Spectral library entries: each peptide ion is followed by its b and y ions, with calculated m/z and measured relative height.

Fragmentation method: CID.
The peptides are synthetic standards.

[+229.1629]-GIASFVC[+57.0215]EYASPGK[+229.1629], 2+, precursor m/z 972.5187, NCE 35
MZ: 287.19 RelativeIntensity: 6 id: b1, MZ: 376.28 RelativeIntensity: 17 id: y1, MZ: 400.28 RelativeIntensity: 16 id: b2, MZ: 433.30 RelativeIntensity: 7 id: y2,
MZ: 471.31 RelativeIntensity: 20 id: b3, MZ: 530.35 RelativeIntensity: 100 id: y3, MZ: 558.34 RelativeIntensity: 23 id: b4, MZ: 617.38 RelativeIntensity: 49 id: y4,
MZ: 688.42 RelativeIntensity: 30 id: y5, MZ: 705.41 RelativeIntensity: 35 id: b5, MZ: 804.48 RelativeIntensity: 46 id: b6, MZ: 851.48 RelativeIntensity: 36 id: y6,
MZ: 964.51 RelativeIntensity: 4 id: b7, MZ: 980.53 RelativeIntensity: 6 id: y7, MZ: 1093.55 RelativeIntensity: 40 id: b8, MZ: 1140.56 RelativeIntensity: 44 id: y8,
MZ: 1239.62 RelativeIntensity: 23 id: y9, MZ: 1256.62 RelativeIntensity: 32 id: b9, MZ: 1327.66 RelativeIntensity: 44 id: b10, MZ: 1386.69 RelativeIntensity: 16 id: y10,
MZ: 1414.69 RelativeIntensity: 53 id: b11, MZ: 1473.72 RelativeIntensity: 16 id: y11, MZ: 1544.76 RelativeIntensity: 13 id: y12, MZ: 1568.76 RelativeIntensity: 2 id: b13,
MZ: 1657.85 RelativeIntensity: 2 id: y13

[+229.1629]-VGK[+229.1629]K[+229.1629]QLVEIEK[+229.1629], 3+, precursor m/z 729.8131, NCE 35
MZ: 329.24 RelativeIntensity: 4 id: b1, MZ: 372.26 RelativeIntensity: 2 id: b3²⁺, MZ: 376.28 RelativeIntensity: 89 id: y1, MZ: 386.26 RelativeIntensity: 4 id: b2,
MZ: 480.30 RelativeIntensity: 13 id: y6²⁺, MZ: 505.32 RelativeIntensity: 18 id: y2, MZ: 544.33 RelativeIntensity: 4 id: y7²⁺, MZ: 550.89 RelativeIntensity: 16 id: b4²⁺,
MZ: 614.92 RelativeIntensity: 47 id: b5²⁺, MZ: 618.40 RelativeIntensity: 38 id: y3, MZ: 671.46 RelativeIntensity: 64 id: b6²⁺, MZ: 721.00 RelativeIntensity: 87 id: b7²⁺,
MZ: 722.96 RelativeIntensity: 16 id: y8²⁺, MZ: 743.52 RelativeIntensity: 9 id: b3, MZ: 747.45 RelativeIntensity: 29 id: y4, MZ: 785.52 RelativeIntensity: 100 id: b8²⁺,
MZ: 842.06 RelativeIntensity: 38 id: b9²⁺, MZ: 846.51 RelativeIntensity: 31 id: y5, MZ: 901.59 RelativeIntensity: 22 id: y9²⁺, MZ: 906.58 RelativeIntensity: 44 id: b10²⁺,
MZ: 930.10 RelativeIntensity: 58 id: y10²⁺, MZ: 959.60 RelativeIntensity: 15 id: y6, MZ: 1087.66 RelativeIntensity: 4 id: y7, MZ: 1100.78 RelativeIntensity: 11 id: b4,
MZ: 1228.83 RelativeIntensity: 18 id: b5

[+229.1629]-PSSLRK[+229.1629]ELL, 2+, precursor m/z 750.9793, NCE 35
MZ: 414.26 RelativeIntensity: 4 id: b2, MZ: 444.30 RelativeIntensity: 1 id: y5²⁺, MZ: 501.29 RelativeIntensity: 6 id: b3, MZ: 544.36 RelativeIntensity: 3 id: y7²⁺,
MZ: 564.37 RelativeIntensity: 11 id: b6²⁺, MZ: 587.87 RelativeIntensity: 3 id: y8²⁺, MZ: 614.37 RelativeIntensity: 27 id: b4, MZ: 628.89 RelativeIntensity: 95 id: b7²⁺,
MZ: 685.43 RelativeIntensity: 100 id: b8²⁺, MZ: 731.49 RelativeIntensity: 13 id: y4, MZ: 770.47 RelativeIntensity: 8 id: b5, MZ: 887.59 RelativeIntensity: 4 id: y5,
MZ: 1000.67 RelativeIntensity: 4 id: y6, MZ: 1087.70 RelativeIntensity: 5 id: y7, MZ: 1174.74 RelativeIntensity: 4 id: y8

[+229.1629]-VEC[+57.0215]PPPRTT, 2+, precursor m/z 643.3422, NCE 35
MZ: 237.64 RelativeIntensity: 1 id: y4²⁺, MZ: 329.24 RelativeIntensity: 31 id: b1, MZ: 334.69 RelativeIntensity: 6 id: y6²⁺, MZ: 458.28 RelativeIntensity: 68 id: b2,
MZ: 474.27 RelativeIntensity: 5 id: y4, MZ: 533.29 RelativeIntensity: 74 id: b7²⁺, MZ: 571.32 RelativeIntensity: 15 id: y5, MZ: 583.81 RelativeIntensity: 35 id: b8²⁺,
MZ: 618.31 RelativeIntensity: 100 id: b3, MZ: 668.37 RelativeIntensity: 81 id: y6, MZ: 715.36 RelativeIntensity: 15 id: b4, MZ: 812.42 RelativeIntensity: 7 id: b5,
MZ: 828.40 RelativeIntensity: 64 id: y7, MZ: 909.47 RelativeIntensity: 2 id: b6, MZ: 957.45 RelativeIntensity: 47 id: y8

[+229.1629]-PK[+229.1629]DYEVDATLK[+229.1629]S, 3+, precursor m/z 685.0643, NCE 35
MZ: 342.74 RelativeIntensity: 3 id: b2²⁺, MZ: 400.26 RelativeIntensity: 58 id: b3²⁺, MZ: 463.31 RelativeIntensity: 11 id: y2, MZ: 481.79 RelativeIntensity: 5 id: y7²⁺,
MZ: 546.31 RelativeIntensity: 37 id: y8²⁺, MZ: 576.39 RelativeIntensity: 13 id: y3, MZ: 595.84 RelativeIntensity: 18 id: b6²⁺, MZ: 627.84 RelativeIntensity: 2 id: y9²⁺,
MZ: 653.36 RelativeIntensity: 100 id: b7²⁺, MZ: 677.44 RelativeIntensity: 10 id: y4, MZ: 688.88 RelativeIntensity: 4 id: b8²⁺, MZ: 739.40 RelativeIntensity: 13 id: b9²⁺,
MZ: 748.48 RelativeIntensity: 26 id: y5, MZ: 795.94 RelativeIntensity: 6 id: b10²⁺, MZ: 799.51 RelativeIntensity: 3 id: b3, MZ: 863.50 RelativeIntensity: 11 id: y6,
MZ: 962.57 RelativeIntensity: 7 id: y7, MZ: 1091.61 RelativeIntensity: 3 id: y8, MZ: 1254.68 RelativeIntensity: 13 id: y9, MZ: 1305.71 RelativeIntensity: 1 id: b7

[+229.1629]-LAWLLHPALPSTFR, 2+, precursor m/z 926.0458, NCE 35
MZ: 343.25 RelativeIntensity: 10 id: b1, MZ: 414.29 RelativeIntensity: 14 id: b2, MZ: 510.27 RelativeIntensity: 1 id: y4, MZ: 530.83 RelativeIntensity: 2 id: b7²⁺,
MZ: 566.35 RelativeIntensity: 3 id: b8²⁺, MZ: 569.82 RelativeIntensity: 5 id: y10²⁺, MZ: 600.37 RelativeIntensity: 25 id: b3, MZ: 607.32 RelativeIntensity: 20 id: y5,
MZ: 622.89 RelativeIntensity: 6 id: b9²⁺, MZ: 626.36 RelativeIntensity: 2 id: y11²⁺, MZ: 671.42 RelativeIntensity: 3 id: b10²⁺, MZ: 713.45 RelativeIntensity: 47 id: b4,
MZ: 714.93 RelativeIntensity: 30 id: b11²⁺, MZ: 719.40 RelativeIntensity: 2 id: y12²⁺, MZ: 720.40 RelativeIntensity: 8 id: y6, MZ: 754.92 RelativeIntensity: 6 id: y13²⁺,
MZ: 791.44 RelativeIntensity: 6 id: y7, MZ: 826.54 RelativeIntensity: 58 id: b5, MZ: 838.99 RelativeIntensity: 12 id: b13²⁺, MZ: 888.49 RelativeIntensity: 100 id: y8,
MZ: 963.60 RelativeIntensity: 32 id: b6, MZ: 1025.55 RelativeIntensity: 44 id: y9, MZ: 1060.65 RelativeIntensity: 3 id: b7, MZ: 1131.69 RelativeIntensity: 6 id: b8,
MZ: 1138.64 RelativeIntensity: 30 id: y10, MZ: 1244.77 RelativeIntensity: 17 id: b9, MZ: 1251.72 RelativeIntensity: 17 id: y11, MZ: 1437.80 RelativeIntensity: 10 id: y12,
MZ: 1508.84 RelativeIntensity: 8 id: y13, MZ: 1676.97 RelativeIntensity: 2 id: b13

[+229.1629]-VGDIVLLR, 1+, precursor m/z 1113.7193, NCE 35
MZ: 386.26 RelativeIntensity: 1 id: b2, MZ: 401.29 RelativeIntensity: 2 id: y3, MZ: 500.36 RelativeIntensity: 4 id: y4, MZ: 501.29 RelativeIntensity: 37 id: b3,
MZ: 613.44 RelativeIntensity: 100 id: y5, MZ: 614.37 RelativeIntensity: 24 id: b4, MZ: 713.44 RelativeIntensity: 42 id: b5, MZ: 728.47 RelativeIntensity: 3 id: y6,
MZ: 785.49 RelativeIntensity: 3 id: y7, MZ: 826.52 RelativeIntensity: 70 id: b6, MZ: 939.61 RelativeIntensity: 70 id: b7

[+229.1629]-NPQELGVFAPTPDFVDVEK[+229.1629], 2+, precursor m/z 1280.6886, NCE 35
MZ: 376.28 RelativeIntensity: 4 id: y1, MZ: 505.32 RelativeIntensity: 7 id: y2, MZ: 569.32 RelativeIntensity: 6 id: b3, MZ: 604.39 RelativeIntensity: 27 id: y3,
MZ: 698.37 RelativeIntensity: 28 id: b4, MZ: 719.41 RelativeIntensity: 10 id: y4, MZ: 811.45 RelativeIntensity: 26 id: b5, MZ: 818.48 RelativeIntensity: 3 id: y5,
MZ: 868.47 RelativeIntensity: 32 id: b6, MZ: 965.55 RelativeIntensity: 31 id: y6, MZ: 967.54 RelativeIntensity: 53 id: b7, MZ: 1080.58 RelativeIntensity: 3 id: y7,
MZ: 1109.09 RelativeIntensity: 5 id: y18²⁺, MZ: 1114.61 RelativeIntensity: 54 id: b8, MZ: 1177.63 RelativeIntensity: 31 id: y8, MZ: 1185.65 RelativeIntensity: 72 id: b9,
MZ: 1375.73 RelativeIntensity: 100 id: y10, MZ: 1383.75 RelativeIntensity: 11 id: b11, MZ: 1446.77 RelativeIntensity: 44 id: y11, MZ: 1593.84 RelativeIntensity: 53 id: y12,
MZ: 1595.83 RelativeIntensity: 17 id: b13, MZ: 1692.90 RelativeIntensity: 8 id: y13, MZ: 1742.90 RelativeIntensity: 2 id: b14, MZ: 1749.93 RelativeIntensity: 27 id: y14,
MZ: 1841.96 RelativeIntensity: 4 id: b15, MZ: 1863.01 RelativeIntensity: 11 id: y15, MZ: 1956.99 RelativeIntensity: 12 id: b16, MZ: 1992.05 RelativeIntensity: 3 id: y16

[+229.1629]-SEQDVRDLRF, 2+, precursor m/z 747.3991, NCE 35
MZ: 322.19 RelativeIntensity: 1 id: y2, MZ: 403.24 RelativeIntensity: 1 id: y6²⁺, MZ: 435.27 RelativeIntensity: 81 id: y3, MZ: 446.24 RelativeIntensity: 7 id: b2,
MZ: 472.75 RelativeIntensity: 16 id: b6²⁺, MZ: 524.78 RelativeIntensity: 2 id: y8²⁺, MZ: 530.27 RelativeIntensity: 3 id: b7²⁺, MZ: 550.30 RelativeIntensity: 31 id: y4,
MZ: 574.30 RelativeIntensity: 3 id: b3, MZ: 586.81 RelativeIntensity: 3 id: b8²⁺, MZ: 589.30 RelativeIntensity: 1 id: y9²⁺, MZ: 664.86 RelativeIntensity: 98 id: b9²⁺,
MZ: 689.33 RelativeIntensity: 49 id: b4, MZ: 706.40 RelativeIntensity: 4 id: y5, MZ: 788.40 RelativeIntensity: 7 id: b5, MZ: 805.47 RelativeIntensity: 25 id: y6,
MZ: 920.49 RelativeIntensity: 2 id: y7, MZ: 944.50 RelativeIntensity: 7 id: b6, MZ: 1048.55 RelativeIntensity: 2 id: y8, MZ: 1059.53 RelativeIntensity: 100 id: b7,
MZ: 1172.61 RelativeIntensity: 2 id: b8

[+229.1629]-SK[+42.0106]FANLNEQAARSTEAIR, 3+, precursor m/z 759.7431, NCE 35
MZ: 288.20 RelativeIntensity: 3 id: y2, MZ: 317.20 RelativeIntensity: 4 id: b1, MZ: 359.24 RelativeIntensity: 20 id: y3, MZ: 410.23 RelativeIntensity: 2 id: b5²⁺,
MZ: 416.74 RelativeIntensity: 2 id: y7²⁺, MZ: 452.25 RelativeIntensity: 2 id: y8²⁺, MZ: 466.77 RelativeIntensity: 9 id: b6²⁺, MZ: 487.31 RelativeIntensity: 16 id: b2,
MZ: 488.28 RelativeIntensity: 6 id: y4, MZ: 523.80 RelativeIntensity: 1 id: b7²⁺, MZ: 551.80 RelativeIntensity: 36 id: y10²⁺, MZ: 588.32 RelativeIntensity: 12 id: b8²⁺,
MZ: 589.33 RelativeIntensity: 7 id: y5, MZ: 616.32 RelativeIntensity: 7 id: y11²⁺, MZ: 634.38 RelativeIntensity: 15 id: b3, MZ: 652.35 RelativeIntensity: 3 id: b9²⁺,
MZ: 673.34 RelativeIntensity: 6 id: y12²⁺, MZ: 676.36 RelativeIntensity: 17 id: y6, MZ: 687.86 RelativeIntensity: 11 id: b10²⁺, MZ: 705.41 RelativeIntensity: 17 id: b4,
MZ: 723.38 RelativeIntensity: 9 id: b11²⁺, MZ: 729.89 RelativeIntensity: 8 id: y13²⁺, MZ: 786.91 RelativeIntensity: 11 id: y14²⁺, MZ: 801.43 RelativeIntensity: 13 id: b12²⁺,
MZ: 819.46 RelativeIntensity: 20 id: b5, MZ: 822.43 RelativeIntensity: 17 id: y15²⁺, MZ: 832.46 RelativeIntensity: 1 id: y7, MZ: 844.95 RelativeIntensity: 7 id: b13²⁺,
MZ: 895.96 RelativeIntensity: 23 id: y16²⁺, MZ: 903.50 RelativeIntensity: 2 id: y8, MZ: 932.54 RelativeIntensity: 17 id: b6, MZ: 959.99 RelativeIntensity: 100 id: b15²⁺,
MZ: 974.54 RelativeIntensity: 4 id: y9, MZ: 981.01 RelativeIntensity: 25 id: y17²⁺, MZ: 995.51 RelativeIntensity: 82 id: b16²⁺, MZ: 1046.58 RelativeIntensity: 8 id: b7,
MZ: 1052.06 RelativeIntensity: 64 id: b17²⁺, MZ: 1102.60 RelativeIntensity: 2 id: y10, MZ: 1175.63 RelativeIntensity: 12 id: b8, MZ: 1303.68 RelativeIntensity: 2 id: b9,
MZ: 1374.72 RelativeIntensity: 1 id: b10, MZ: 1445.76 RelativeIntensity: 2 id: b11

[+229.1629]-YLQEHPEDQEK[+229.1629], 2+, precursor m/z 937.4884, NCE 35
MZ: 376.28 RelativeIntensity: 17 id: y1, MZ: 393.23 RelativeIntensity: 16 id: b1, MZ: 505.32 RelativeIntensity: 8 id: y2, MZ: 506.32 RelativeIntensity: 16 id: b2,
MZ: 556.28 RelativeIntensity: 1 id: y7²⁺, MZ: 633.38 RelativeIntensity: 64 id: y3, MZ: 634.38 RelativeIntensity: 31 id: b3, MZ: 741.38 RelativeIntensity: 6 id: y10²⁺,
MZ: 748.40 RelativeIntensity: 16 id: y4, MZ: 749.85 RelativeIntensity: 5 id: b10²⁺, MZ: 763.42 RelativeIntensity: 75 id: b4, MZ: 877.45 RelativeIntensity: 7 id: y5,
MZ: 900.48 RelativeIntensity: 69 id: b5, MZ: 974.50 RelativeIntensity: 100 id: y6, MZ: 997.53 RelativeIntensity: 2 id: b6, MZ: 1111.56 RelativeIntensity: 38 id: y7,
MZ: 1126.57 RelativeIntensity: 6 id: b7, MZ: 1240.60 RelativeIntensity: 18 id: y8, MZ: 1241.60 RelativeIntensity: 58 id: b8, MZ: 1368.66 RelativeIntensity: 3 id: y9,
MZ: 1369.66 RelativeIntensity: 3 id: b9, MZ: 1481.74 RelativeIntensity: 9 id: y10, MZ: 1498.70 RelativeIntensity: 7 id: b10

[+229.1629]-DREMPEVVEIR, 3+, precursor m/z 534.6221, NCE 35
MZ: 175.12 RelativeIntensity: 4 id: y1, MZ: 251.15 RelativeIntensity: 1 id: b2²⁺, MZ: 288.20 RelativeIntensity: 37 id: y2, MZ: 315.67 RelativeIntensity: 2 id: b3²⁺,
MZ: 345.20 RelativeIntensity: 2 id: b1, MZ: 381.19 RelativeIntensity: 3 id: b4²⁺, MZ: 417.25 RelativeIntensity: 1 id: y3, MZ: 421.24 RelativeIntensity: 3 id: y7²⁺,
MZ: 429.72 RelativeIntensity: 1 id: b5²⁺, MZ: 486.76 RelativeIntensity: 1 id: y8²⁺, MZ: 494.24 RelativeIntensity: 12 id: b6²⁺, MZ: 501.30 RelativeIntensity: 1 id: b2,
MZ: 516.31 RelativeIntensity: 3 id: y4, MZ: 543.78 RelativeIntensity: 8 id: b7²⁺, MZ: 593.31 RelativeIntensity: 12 id: b8²⁺, MZ: 615.38 RelativeIntensity: 5 id: y5,
MZ: 629.33 RelativeIntensity: 3 id: y10²⁺, MZ: 630.34 RelativeIntensity: 1 id: b3, MZ: 657.83 RelativeIntensity: 100 id: b9²⁺, MZ: 714.37 RelativeIntensity: 5 id: b10²⁺,
MZ: 744.43 RelativeIntensity: 5 id: y6, MZ: 761.38 RelativeIntensity: 1 id: b4, MZ: 841.48 RelativeIntensity: 4 id: y7, MZ: 972.52 RelativeIntensity: 1 id: y8,
MZ: 987.48 RelativeIntensity: 1 id: b6, MZ: 1086.55 RelativeIntensity: 1 id: b7